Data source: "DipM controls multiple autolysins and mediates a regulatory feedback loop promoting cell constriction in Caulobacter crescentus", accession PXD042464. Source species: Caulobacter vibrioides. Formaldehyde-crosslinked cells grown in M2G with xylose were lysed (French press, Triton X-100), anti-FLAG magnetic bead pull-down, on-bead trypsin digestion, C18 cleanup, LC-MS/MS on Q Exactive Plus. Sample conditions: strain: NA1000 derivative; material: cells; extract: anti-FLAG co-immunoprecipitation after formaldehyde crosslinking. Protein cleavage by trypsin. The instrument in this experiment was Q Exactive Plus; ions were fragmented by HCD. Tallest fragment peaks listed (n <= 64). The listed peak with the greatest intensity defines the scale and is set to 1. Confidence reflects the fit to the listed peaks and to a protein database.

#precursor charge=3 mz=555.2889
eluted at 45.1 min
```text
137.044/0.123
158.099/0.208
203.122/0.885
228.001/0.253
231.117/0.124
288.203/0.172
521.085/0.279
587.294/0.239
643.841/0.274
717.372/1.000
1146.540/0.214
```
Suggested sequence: MVFIGRDLDEAELR
Probability: 90%
Elemental formula: C72H118N20O23S
Error: +3.0 ppm
Share of listed intensity explained: 71%
Cleavages seen: 4 of 13
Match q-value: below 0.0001
Species: Caulobacter vibrioides
Residues whose order the peaks leave open: M1-V2, G5-E12, L13-R14
Fragment ions:
- y2, 288.20
- y10++, 587.29
- y11++, 643.84
- y12++, 717.37
- b2, 231.12
- a2, 203.12